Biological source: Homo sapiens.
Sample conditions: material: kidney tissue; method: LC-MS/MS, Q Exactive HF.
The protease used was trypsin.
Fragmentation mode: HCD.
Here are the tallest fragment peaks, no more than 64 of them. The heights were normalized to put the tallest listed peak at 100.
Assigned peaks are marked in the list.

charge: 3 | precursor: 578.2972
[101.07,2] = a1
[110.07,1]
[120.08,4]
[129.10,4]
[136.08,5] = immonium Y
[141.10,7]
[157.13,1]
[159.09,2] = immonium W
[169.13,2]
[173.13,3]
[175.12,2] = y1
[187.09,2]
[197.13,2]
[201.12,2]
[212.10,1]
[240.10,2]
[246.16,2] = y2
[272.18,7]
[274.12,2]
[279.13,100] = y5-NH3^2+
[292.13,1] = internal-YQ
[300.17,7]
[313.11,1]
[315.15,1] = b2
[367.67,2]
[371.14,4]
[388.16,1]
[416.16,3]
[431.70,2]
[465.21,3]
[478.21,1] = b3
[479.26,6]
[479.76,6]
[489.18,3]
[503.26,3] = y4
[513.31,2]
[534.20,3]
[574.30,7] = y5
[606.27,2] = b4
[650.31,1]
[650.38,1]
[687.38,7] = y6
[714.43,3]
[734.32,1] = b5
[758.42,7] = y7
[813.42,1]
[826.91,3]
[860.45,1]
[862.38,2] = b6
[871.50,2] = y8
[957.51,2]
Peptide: QWYQQQLALAQEAR (prob. 99%)
Monoisotopic mass: 1731.8693 Da | Cleavages seen: 11 of 13 | Protein match: Golgin subfamily A member 3 (GOLGA3, Q08378) | Protein's organism: Homo sapiens | Order not shown by the fragments: Q1-W2, Q11-E12